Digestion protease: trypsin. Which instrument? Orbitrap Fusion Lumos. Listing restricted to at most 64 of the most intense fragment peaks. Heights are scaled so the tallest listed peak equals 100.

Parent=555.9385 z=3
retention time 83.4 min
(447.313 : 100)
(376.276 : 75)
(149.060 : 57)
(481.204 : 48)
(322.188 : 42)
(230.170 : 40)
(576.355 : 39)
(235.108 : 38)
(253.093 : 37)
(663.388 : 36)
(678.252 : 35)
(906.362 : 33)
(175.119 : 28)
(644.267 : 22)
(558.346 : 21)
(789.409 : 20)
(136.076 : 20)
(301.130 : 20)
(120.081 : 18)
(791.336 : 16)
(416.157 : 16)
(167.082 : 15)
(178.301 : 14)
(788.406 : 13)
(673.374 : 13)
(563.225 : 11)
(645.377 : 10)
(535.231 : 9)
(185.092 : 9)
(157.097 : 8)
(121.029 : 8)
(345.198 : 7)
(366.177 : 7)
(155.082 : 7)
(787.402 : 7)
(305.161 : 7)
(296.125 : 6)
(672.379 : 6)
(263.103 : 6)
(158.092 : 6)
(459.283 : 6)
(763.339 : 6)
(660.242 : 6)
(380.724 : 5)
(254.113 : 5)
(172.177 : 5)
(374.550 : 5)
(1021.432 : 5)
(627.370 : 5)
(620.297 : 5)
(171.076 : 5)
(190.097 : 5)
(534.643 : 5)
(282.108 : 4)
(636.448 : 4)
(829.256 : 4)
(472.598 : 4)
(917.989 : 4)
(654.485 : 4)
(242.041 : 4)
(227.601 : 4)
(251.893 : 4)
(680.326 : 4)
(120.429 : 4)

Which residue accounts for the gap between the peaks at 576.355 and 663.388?
A residue mass of 87.032, that of serine (S), matches the observed gap of 87.033.

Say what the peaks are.
  376.276 y1 +K[+229.1629]
  447.313 y2 +A
  576.355 y3 +E
  663.388 y4 +S
  380.724 y5²⁺ +P
  263.103 b2 +DF
  563.225 b4 +YH
  678.252 b5 +D
  791.336 b6 +L
  906.362 b7 +D
  558.346 y3-H2O
  645.377 y4-H2O
  660.242 b5-H2O
  235.108 a2
  535.231 a4
  763.339 a6
  157.097 internal PS-CO
  167.082 internal PS-H2O
  185.092 internal PS
  253.093 internal HD
  301.130 internal YH
  366.177 internal HDL
  416.157 internal YHD
  481.204 internal HDLD
  120.081 imm F
  136.076 imm Y
  230.170 whole tag

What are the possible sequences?
DFYHDLDPSEAK[+229.1629] (0.99)

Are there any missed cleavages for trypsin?
No missed cleavages.

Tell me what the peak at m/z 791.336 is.
m/z 791.336 is b6: the first 6 residues (DFYHDL), charge 1+.